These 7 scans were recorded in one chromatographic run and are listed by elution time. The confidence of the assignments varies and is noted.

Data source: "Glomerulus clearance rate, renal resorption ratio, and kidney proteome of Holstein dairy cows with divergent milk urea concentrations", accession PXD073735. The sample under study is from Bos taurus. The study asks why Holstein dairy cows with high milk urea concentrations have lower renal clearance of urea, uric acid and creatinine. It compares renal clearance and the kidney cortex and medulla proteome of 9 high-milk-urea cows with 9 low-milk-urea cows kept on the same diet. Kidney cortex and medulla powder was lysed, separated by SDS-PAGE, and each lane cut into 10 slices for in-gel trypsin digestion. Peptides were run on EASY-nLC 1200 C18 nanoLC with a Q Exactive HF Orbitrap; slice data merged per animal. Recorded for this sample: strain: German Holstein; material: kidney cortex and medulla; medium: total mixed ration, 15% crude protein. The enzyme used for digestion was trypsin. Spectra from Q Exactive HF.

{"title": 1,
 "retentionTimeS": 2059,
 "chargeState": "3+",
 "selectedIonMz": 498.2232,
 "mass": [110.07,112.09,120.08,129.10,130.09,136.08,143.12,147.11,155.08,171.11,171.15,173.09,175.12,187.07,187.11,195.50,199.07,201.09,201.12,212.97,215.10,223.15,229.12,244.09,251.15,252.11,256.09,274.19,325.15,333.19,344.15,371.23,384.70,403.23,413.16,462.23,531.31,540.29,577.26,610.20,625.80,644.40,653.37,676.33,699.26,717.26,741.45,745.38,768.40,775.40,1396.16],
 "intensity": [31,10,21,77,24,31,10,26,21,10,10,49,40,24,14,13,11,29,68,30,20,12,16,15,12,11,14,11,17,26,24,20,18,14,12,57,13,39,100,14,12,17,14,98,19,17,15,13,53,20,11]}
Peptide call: ESGEGADAVVDEASR with an M+1 precursor (0.90)
Precursor neutral mass: 1491.648 Da (M+1 peak)
Annotated peaks: {"175.12": "y1", "333.19": "y3", "462.23": "y4", "577.26": "y5", "676.33": "y6", "775.40": "y7", "717.26": "b8", "199.07": "b2-H2O", "256.09": "b3-H2O", "699.26": "b8-H2O", "244.09": "internal-GEG", "344.15": "internal-VDE", "112.09": "imm. R-NH3"}

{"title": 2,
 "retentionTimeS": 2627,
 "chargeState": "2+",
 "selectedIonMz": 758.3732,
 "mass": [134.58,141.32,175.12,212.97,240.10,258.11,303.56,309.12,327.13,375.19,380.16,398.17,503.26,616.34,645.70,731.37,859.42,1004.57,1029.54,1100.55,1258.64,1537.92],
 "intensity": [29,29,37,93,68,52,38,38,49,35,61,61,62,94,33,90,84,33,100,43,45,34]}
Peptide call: EQSAAGLQN[Deamidated]LGAAER (0.99)
Precursor neutral mass: 1514.732 Da
Annotated peaks: {"175.12": "y1", "375.19": "y3", "503.26": "y5", "616.34": "y6", "731.37": "y7", "859.42": "y8", "1029.54": "y10", "1100.55": "y11", "1258.64": "y13", "258.11": "b2", "240.10": "b2-H2O", "327.13": "b3-H2O", "398.17": "b4-H2O"}

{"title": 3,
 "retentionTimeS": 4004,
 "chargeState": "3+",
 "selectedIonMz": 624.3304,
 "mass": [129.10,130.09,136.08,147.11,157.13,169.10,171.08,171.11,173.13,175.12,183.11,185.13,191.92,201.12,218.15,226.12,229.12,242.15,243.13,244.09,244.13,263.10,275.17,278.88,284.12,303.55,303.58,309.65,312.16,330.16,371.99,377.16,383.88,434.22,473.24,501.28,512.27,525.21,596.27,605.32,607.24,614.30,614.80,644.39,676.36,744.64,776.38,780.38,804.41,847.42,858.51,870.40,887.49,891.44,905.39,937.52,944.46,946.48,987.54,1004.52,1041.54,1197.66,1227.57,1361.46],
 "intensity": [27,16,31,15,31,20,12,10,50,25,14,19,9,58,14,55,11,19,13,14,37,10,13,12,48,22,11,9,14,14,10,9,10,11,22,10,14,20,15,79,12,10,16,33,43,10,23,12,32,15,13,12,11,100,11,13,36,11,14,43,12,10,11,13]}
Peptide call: TVELVVPADPANLDSEAK with an M+3 precursor (0.99)
Precursor neutral mass: 1869.969 Da (M+3 peak)
Annotated peaks: {"147.11": "y1", "218.15": "y2", "434.22": "y4", "776.38": "y7", "847.42": "y8", "944.46": "y9", "1227.57": "y12", "614.30": "y12²⁺", "201.12": "b2", "330.16": "b3", "129.10": "y1-H2O", "130.09": "y1-NH3", "183.11": "b2-H2O", "312.16": "b3-H2O", "173.13": "a2", "284.12": "internal-PAD", "614.80": "y12²⁺+i"}

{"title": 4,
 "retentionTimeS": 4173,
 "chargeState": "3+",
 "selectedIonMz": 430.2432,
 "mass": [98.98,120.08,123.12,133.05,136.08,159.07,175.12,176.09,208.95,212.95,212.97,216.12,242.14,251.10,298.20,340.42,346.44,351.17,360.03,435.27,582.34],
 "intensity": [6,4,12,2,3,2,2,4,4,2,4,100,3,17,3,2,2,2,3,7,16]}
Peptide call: unidentified
Precursor neutral mass: 1287.708 Da

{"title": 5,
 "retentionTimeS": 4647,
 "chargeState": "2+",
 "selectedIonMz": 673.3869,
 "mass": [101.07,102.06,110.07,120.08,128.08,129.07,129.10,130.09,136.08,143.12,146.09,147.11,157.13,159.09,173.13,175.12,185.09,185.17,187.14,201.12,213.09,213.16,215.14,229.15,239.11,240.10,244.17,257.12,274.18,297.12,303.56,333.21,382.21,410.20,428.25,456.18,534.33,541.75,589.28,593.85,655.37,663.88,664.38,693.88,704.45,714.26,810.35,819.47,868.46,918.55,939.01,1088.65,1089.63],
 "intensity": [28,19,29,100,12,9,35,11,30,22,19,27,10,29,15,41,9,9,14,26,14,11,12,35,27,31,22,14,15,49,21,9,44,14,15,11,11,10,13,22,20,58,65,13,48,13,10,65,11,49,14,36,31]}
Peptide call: QQGLVDGLFLVR with an M+1 precursor (0.99)
Precursor neutral mass: 1344.759 Da (M+1 peak)
Annotated peaks: {"175.12": "y1", "274.18": "y2", "534.33": "y4", "704.45": "y6", "819.47": "y7", "918.55": "y8", "1088.65": "y10", "257.12": "b2", "239.11": "b2-H2O", "240.10": "b2-NH3", "297.12": "b3-NH3", "101.07": "a1", "663.88": "p-H2O²⁺", "185.17": "internal-LV-CO", "213.16": "internal-LV", "120.08": "imm. F", "664.38": "p-H2O²⁺+i"}

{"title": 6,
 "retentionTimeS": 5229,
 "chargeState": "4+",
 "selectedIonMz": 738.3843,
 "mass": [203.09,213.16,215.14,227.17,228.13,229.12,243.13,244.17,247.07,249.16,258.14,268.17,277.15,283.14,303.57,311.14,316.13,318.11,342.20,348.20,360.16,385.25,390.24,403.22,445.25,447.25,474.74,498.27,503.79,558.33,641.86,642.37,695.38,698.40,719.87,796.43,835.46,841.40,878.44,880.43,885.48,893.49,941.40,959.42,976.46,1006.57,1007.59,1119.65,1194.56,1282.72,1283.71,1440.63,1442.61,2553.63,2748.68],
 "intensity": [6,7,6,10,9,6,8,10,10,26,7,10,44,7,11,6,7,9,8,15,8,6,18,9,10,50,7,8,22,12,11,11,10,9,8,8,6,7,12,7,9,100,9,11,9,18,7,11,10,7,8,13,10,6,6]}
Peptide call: GPLMVNSNYFAMDLLYIIPTHIQAAR with an M+2 precursor (0.99)
Precursor neutral mass: 2949.508 Da (M+2 peak)
Annotated peaks: {"445.25": "y4", "558.33": "y5", "695.38": "y6", "348.20": "y6²⁺", "796.43": "y7", "893.49": "y8", "447.25": "y8²⁺", "1006.57": "y9", "503.79": "y9²⁺", "1119.65": "y10", "1282.72": "y11", "641.86": "y11²⁺", "698.40": "y12²⁺", "268.17": "b3", "498.27": "b5", "976.46": "b9", "1194.56": "b11", "1440.63": "b13", "959.42": "b9-NH3", "203.09": "internal-AM", "227.17": "internal-LL", "229.12": "internal-DL", "247.07": "internal-MD", "249.16": "internal-LY-CO", "277.15": "internal-LY", "311.14": "internal-YF", "316.13": "internal-NSN", "318.11": "internal-AMD", "342.20": "internal-DLL", "390.24": "internal-LLY", "642.37": "y11²⁺+i"}

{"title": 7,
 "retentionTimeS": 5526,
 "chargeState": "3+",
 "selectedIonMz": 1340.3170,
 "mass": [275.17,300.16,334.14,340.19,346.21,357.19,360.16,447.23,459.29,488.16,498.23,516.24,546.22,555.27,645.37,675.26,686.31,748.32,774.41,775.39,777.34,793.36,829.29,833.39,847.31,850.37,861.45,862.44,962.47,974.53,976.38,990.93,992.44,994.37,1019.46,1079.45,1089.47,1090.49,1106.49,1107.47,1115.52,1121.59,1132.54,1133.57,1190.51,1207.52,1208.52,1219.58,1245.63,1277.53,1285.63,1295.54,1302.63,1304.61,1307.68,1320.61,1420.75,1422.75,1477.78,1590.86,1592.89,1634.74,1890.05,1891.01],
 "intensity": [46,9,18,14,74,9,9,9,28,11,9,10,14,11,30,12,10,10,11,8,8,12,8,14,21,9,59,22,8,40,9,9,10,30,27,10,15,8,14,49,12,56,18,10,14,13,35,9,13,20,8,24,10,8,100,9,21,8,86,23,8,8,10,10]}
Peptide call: DMLGEEGDFITSPEISQMFGELLGIWFISEWIAAGK with an M+2 precursor (0.98)
Precursor neutral mass: 4017.929 Da (M+2 peak)
Annotated peaks: {"275.17": "y3", "346.21": "y4", "459.29": "y5", "645.37": "y6", "774.41": "y7", "861.45": "y8", "974.53": "y9", "1121.59": "y10", "1307.68": "y11", "1420.75": "y12", "1477.78": "y13", "1590.86": "y14", "1890.05": "y17", "360.16": "b3", "546.22": "b5", "675.26": "b6", "847.31": "b8", "994.37": "b9", "1107.47": "b10", "1208.52": "b11", "1295.54": "b12", "1634.74": "b15", "829.29": "b8-H2O", "976.38": "b9-H2O", "1089.47": "b10-H2O", "1190.51": "b11-H2O", "1277.53": "b12-H2O", "300.16": "internal-LGE", "334.14": "internal-FGE", "340.19": "internal-PEI", "357.19": "internal-GIW", "516.24": "internal-ISEW"}